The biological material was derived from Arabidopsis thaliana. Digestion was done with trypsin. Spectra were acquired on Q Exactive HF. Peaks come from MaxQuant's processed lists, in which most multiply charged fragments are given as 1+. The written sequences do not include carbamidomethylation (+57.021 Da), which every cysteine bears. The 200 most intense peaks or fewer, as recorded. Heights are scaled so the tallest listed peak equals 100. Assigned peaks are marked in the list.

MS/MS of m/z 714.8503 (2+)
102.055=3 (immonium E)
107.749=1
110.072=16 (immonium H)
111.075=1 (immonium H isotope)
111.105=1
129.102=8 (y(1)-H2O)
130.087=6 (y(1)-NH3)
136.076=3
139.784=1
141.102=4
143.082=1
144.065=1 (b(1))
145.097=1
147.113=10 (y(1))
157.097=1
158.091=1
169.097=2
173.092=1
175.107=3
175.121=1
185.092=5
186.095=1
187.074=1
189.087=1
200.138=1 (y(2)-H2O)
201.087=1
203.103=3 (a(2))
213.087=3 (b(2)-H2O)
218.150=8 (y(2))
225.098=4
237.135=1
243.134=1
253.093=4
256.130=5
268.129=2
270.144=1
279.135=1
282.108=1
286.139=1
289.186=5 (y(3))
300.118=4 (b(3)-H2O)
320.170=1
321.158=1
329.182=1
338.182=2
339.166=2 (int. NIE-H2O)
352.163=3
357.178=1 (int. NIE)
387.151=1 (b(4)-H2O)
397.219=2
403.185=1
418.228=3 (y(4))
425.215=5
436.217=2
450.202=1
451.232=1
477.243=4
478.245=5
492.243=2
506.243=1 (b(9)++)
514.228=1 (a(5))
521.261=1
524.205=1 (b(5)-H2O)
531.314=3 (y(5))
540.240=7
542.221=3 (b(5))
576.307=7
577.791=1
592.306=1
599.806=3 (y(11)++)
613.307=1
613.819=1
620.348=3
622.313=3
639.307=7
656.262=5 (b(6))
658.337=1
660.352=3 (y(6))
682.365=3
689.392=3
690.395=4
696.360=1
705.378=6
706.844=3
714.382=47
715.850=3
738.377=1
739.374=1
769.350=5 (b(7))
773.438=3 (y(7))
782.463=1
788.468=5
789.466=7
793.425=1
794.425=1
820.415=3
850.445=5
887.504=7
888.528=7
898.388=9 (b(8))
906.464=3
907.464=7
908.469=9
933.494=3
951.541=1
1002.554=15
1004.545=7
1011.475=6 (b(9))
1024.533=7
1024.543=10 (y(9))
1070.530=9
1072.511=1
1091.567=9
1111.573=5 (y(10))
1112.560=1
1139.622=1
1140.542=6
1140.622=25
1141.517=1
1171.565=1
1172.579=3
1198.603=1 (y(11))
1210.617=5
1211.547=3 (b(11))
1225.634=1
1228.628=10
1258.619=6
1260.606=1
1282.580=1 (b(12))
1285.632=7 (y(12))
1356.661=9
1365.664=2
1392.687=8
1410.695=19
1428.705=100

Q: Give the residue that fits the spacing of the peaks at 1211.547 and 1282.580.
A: The residue matching the gap of 71.033 is alanine (A), residue mass 71.037.

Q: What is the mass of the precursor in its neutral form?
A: 1427.686 Da, i.e. (m/z − 1.00728) × 2.

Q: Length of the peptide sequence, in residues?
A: A total of 13 residues.

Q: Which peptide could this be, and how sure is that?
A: (ac)-TSSSHNIELEAAK (firm, 99%)

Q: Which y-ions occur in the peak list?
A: y1, y2, y3, y4, y5, y6, y7, y9, y10, y11 and y12.

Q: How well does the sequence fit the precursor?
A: The m/z calculates to 714.8519, so the error is -2.2 ppm.

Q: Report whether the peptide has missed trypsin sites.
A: The peptide contains none.

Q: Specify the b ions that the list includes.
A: b1, b5, b6, b7, b8, b9, b11 and b12.